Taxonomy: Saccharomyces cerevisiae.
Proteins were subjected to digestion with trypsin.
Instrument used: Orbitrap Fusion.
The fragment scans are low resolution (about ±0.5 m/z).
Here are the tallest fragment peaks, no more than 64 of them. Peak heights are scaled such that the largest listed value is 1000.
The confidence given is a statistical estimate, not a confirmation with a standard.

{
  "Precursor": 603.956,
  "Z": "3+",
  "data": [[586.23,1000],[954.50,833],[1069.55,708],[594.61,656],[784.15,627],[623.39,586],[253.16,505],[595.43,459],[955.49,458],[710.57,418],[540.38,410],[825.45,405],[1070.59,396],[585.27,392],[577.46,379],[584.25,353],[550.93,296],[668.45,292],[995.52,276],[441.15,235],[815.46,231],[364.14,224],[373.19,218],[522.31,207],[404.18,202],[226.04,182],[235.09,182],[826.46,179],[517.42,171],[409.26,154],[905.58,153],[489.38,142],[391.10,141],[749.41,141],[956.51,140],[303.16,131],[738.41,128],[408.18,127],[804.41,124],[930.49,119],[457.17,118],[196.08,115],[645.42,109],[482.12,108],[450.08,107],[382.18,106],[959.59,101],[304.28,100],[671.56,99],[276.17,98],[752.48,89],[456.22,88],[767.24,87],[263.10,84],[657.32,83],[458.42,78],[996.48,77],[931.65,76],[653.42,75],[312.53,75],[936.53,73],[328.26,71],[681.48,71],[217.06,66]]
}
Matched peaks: b3²⁺ 196.08, b5²⁺ 253.16, b3-H2O 373.19, y3 or b8²⁺ 441.15, b9-H2O²⁺ 489.38, y8²⁺ or y4-H2O 522.31, y4 540.38, y10²⁺ 653.42, y5 668.45, y12²⁺ 710.57, b7-H2O 749.41, y13²⁺ 784.15, y6 815.46, y7 930.49, y7 13C 931.65, b9 995.52, b9 13C 996.48
Peptide candidates:
1. (fo)-SKFGGDFLDFQVHER (70%)
2. S(fo)KFGGDFLDFQVHER (10%)
3. SK(fo)FGGDFLDFQVHER (5%)
Protein match: Actin-related protein 7 (ARP7, Q12406); Residues: 182-196; Protein's organism: Saccharomyces cerevisiae